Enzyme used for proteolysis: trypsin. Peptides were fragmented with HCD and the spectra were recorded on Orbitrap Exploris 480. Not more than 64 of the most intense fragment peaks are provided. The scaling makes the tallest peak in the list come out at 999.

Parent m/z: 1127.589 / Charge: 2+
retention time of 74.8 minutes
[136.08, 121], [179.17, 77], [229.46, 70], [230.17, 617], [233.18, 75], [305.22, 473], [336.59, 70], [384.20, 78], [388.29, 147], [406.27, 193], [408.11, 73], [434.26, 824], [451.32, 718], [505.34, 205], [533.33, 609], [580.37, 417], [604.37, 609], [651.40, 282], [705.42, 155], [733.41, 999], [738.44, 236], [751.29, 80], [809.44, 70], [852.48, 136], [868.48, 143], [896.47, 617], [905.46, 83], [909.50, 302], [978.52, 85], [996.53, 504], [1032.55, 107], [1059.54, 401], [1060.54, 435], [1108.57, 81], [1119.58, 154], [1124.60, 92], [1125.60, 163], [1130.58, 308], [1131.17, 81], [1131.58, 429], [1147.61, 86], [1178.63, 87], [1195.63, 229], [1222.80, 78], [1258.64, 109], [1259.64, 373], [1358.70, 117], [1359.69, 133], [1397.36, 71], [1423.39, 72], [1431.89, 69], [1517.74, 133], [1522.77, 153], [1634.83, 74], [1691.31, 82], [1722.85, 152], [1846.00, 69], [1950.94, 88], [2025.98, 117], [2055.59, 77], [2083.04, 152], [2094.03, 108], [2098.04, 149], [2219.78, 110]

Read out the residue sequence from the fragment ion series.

The precursor is at m/z 1127.589, its charge is 2+, and its neutral mass is 2253.163 Da.

The y ladder begins at 19.018 (water plus a proton) and is read from the C-terminus:
y1 451.32: +432.30 = K(+304.21)
y2 580.37: +129.05 = E
y3 651.40: +71.03 = A
y4 738.44: +87.04 = S
y5 852.48: +114.04 = N
y6 909.50: +57.02 = G
y7 996.53: +87.03 = S
y8 1124.60: +128.07 = Q
y9 1195.63: +71.03 = A
y10 1358.70: +163.07 = Y
Delta (MH+ - last y): 895.47 = a gap of unknown composition

b series, read from the N-terminus, starting from a proton (1.007):
b1 434.26: +433.25 = E with the terminal +304.21
b2 533.33: +99.07 = V
b3 604.37: +71.04 = A
b4 733.41: +129.04 = E
b5 896.47: +163.06 = Y
b6 1059.54: +163.07 = Y
b7 1130.58: +71.04 = A
b8 1258.64: +128.06 = Q

The matched peptide is [TMTpro]-EVAEYYAQSGNSAEK[TMTpro], calculated mass 2253.141 Da.

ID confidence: confident
Peak assignments: b4 733.41; b1 434.26; y1 451.32; b5 896.47; b2 533.33; b3 604.37; y7 996.53; whole tag 305.22; b6 13C 1060.54; b7 13C 1131.58; y2 580.37; b6 1059.54; b7 1130.58; y6 909.50; y3 651.40; y4 738.44; y9 1195.63; a2 505.34; a1 406.27; a4 705.42; a5 868.48; y5 852.48; y10 13C 1359.69; imm(Y) 136.08; y10 1358.70; b8 1258.64; y8 1124.60; y7-H2O 978.52